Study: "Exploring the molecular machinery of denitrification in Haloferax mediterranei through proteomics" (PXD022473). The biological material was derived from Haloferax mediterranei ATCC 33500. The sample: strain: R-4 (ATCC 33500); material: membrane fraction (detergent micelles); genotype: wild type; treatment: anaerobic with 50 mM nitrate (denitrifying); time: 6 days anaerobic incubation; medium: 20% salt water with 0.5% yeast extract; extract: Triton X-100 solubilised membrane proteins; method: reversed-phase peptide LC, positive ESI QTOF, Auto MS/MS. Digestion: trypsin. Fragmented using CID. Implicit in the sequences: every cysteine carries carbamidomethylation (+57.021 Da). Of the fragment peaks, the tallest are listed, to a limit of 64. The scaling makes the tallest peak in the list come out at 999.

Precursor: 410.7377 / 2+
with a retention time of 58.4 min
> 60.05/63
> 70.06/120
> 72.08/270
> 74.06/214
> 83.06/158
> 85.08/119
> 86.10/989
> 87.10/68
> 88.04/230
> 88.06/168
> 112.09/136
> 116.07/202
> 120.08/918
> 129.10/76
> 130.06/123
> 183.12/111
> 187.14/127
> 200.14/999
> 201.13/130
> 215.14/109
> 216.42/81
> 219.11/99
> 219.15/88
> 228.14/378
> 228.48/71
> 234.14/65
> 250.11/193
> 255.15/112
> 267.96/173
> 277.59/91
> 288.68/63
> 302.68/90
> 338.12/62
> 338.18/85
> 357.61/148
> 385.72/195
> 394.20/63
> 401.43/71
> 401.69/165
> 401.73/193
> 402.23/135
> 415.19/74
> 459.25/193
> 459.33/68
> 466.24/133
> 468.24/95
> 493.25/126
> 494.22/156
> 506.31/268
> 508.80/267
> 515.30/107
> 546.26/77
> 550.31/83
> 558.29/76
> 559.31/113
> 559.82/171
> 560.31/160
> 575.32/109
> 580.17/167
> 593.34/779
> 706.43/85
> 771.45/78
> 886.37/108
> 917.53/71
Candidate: NLSAFLR, good, 85%
PTMs: none; Chemical formula: C37H61N11O10; Matched intensity: 43%; Cleavages seen: 3 of 6; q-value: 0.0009; Protein: Archaeal flagella assembly protein J (HFX_1031, I3R3D7); Position in protein: 259-265; Protein's organism: Haloferax mediterranei; Residues whose order the peaks leave open: A4-R7
Marked peaks:
- immonium L/I, 86.10
- immonium R-NH3, 112.09
- immonium F, 120.08
- a2, 200.14
- b2, 228.14
- prec-H2O 2+, 401.73
- prec-NH3 2+, 402.23
- y4, 506.31
- y5-H2O, 575.32
- y5, 593.34
- y6, 706.43